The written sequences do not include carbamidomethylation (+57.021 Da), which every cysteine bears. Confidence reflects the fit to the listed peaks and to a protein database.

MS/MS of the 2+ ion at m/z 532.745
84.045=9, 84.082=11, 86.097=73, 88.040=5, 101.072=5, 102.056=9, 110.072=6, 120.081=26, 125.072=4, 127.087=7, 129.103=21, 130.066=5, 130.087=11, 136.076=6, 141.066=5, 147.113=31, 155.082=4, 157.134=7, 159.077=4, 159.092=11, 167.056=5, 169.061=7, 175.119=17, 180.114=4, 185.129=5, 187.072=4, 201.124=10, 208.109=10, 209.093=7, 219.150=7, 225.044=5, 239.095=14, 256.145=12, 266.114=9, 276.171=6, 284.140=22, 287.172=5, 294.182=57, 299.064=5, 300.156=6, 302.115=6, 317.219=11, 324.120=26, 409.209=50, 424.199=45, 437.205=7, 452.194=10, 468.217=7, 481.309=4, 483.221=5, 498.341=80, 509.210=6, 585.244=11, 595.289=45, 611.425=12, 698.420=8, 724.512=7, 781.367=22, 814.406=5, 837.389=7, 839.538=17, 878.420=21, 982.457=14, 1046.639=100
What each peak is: 294.18 y2, 409.21 y3, 595.29 y4, 147.11 y1, 120.08 immonium F, 781.37 y5, 129.10 y1-18, 878.42 y6, 130.09 y1-17, 84.08 immonium K-17, 585.24 internal-PWWD, 159.09 immonium W, 452.19 b4-18, 266.11 b3-18, 84.05 immonium E-18, 102.06 a1, 169.06 b2-18, 276.17 y2-18, 88.04 immonium D, 159.08 a2, 187.07 b2
Plausible peptides:
* EGPWWDFK | firm
Formula: C53H65N11O13
Calculated monoisotopic mass: 1063.4763 Da
Bonds covered: 6 of 7
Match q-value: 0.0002
From protein: ATP-binding protein (HWQ14_16320, A0A7H8UHH1)
Taxon: Enterobacter cloacae
Precursor neutral mass: 1063.475 Da
Order taken from the database: E1-G2

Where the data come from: Source species: Enterobacter cloacae. Sample conditions: strain: ATCC 23355; material: cell lysate; extract: streptavidin enrichment of click-labelled proteins. enzyme=trypsin. Instrument used: Q Exactive Plus. Fragment peaks have been charge-reduced to 1+ wherever their charge could be determined.